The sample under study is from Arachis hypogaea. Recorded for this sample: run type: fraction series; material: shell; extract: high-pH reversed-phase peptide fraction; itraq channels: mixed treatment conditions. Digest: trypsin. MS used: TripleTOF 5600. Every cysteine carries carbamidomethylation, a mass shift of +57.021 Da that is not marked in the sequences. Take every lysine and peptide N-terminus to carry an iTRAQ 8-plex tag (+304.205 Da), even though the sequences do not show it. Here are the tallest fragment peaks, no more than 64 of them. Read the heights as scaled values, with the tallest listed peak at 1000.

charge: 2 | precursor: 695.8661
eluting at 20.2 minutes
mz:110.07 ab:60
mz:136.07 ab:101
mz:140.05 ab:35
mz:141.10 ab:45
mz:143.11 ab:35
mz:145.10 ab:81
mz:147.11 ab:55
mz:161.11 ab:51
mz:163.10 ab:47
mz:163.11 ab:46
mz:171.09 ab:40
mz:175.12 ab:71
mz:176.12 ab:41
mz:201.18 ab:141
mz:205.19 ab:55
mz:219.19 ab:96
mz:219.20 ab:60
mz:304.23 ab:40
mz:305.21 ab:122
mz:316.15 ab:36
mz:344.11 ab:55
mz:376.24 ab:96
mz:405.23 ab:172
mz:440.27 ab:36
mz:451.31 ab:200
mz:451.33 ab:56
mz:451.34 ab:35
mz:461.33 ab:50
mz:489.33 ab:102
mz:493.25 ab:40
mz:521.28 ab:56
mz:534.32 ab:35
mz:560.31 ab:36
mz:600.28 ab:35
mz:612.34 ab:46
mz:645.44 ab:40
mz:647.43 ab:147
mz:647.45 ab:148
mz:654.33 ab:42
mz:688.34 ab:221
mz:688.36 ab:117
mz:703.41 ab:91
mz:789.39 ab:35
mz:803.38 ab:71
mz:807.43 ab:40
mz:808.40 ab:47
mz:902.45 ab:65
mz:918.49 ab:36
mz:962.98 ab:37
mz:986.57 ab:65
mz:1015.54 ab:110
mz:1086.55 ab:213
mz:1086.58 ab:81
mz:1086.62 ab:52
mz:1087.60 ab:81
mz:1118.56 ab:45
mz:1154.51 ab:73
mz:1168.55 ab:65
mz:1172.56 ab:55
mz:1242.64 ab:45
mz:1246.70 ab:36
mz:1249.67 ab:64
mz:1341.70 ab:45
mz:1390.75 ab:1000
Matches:
1) ALVDAPDMVR (almost certain)
Mods: only the fixed ones | Explained intensity: 41% | Bonds covered: 6 of 9
Explained peaks: 1390.75: precursor, 688.34: y6, 405.23: y3, 305.21: cleaved tag, 1015.54: y9, 489.33: b2, 376.24: b1, 703.41: b4, 175.12: y1, 803.38: y7, 986.57: b7, 902.45: y8, 461.33: a2, 600.28: y5-NH3